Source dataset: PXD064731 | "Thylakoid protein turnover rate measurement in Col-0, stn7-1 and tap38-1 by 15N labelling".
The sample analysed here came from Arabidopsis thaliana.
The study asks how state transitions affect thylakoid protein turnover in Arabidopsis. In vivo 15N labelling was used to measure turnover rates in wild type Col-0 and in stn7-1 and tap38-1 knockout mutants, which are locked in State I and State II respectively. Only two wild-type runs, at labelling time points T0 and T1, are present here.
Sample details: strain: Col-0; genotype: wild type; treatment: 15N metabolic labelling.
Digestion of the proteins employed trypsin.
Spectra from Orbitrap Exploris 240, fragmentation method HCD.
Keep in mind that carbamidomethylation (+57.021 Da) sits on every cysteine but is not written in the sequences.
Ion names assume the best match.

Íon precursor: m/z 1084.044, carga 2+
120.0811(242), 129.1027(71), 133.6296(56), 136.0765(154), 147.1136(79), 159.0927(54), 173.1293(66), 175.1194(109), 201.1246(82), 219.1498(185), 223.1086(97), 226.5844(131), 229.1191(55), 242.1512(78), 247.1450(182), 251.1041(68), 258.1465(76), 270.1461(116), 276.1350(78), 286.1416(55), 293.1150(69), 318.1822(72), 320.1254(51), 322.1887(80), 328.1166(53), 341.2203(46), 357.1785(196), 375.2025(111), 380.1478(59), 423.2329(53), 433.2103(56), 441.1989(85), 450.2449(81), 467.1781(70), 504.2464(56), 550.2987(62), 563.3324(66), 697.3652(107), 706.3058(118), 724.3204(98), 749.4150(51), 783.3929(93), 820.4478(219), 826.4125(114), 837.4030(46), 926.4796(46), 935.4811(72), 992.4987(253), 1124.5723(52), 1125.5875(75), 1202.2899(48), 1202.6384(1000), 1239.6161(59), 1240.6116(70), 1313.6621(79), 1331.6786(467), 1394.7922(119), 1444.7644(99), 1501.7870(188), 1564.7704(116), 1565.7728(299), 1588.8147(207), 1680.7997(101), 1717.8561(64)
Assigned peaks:
  147.1136 y1
  550.2987 y5
  697.3652 y6
  826.4125 y7
  1124.5723 y10
  1239.6161 y11
  1564.7704 y14
  247.1450 b2
  318.1822 b3
  375.2025 b4
  129.1027 y1-H2O
  258.1465 y2-NH3
  219.1498 a2
  120.0811 Imm-F
  1240.6116 y11 iso1
Proposed sequence: VFAGIDPDLDAQVEFGAFQK, 99%
Modifications: none
Intensity explained: 21%
Cleavages seen: 10 of 19
Source protein: Photosystem II CP47 reaction center protein (psbB, P56777)
Protein's organism: Arabidopsis thaliana
Order not fixed by the main ion series: V1-F2, I5-D6, P7-L9, A11-V13, G16-Q19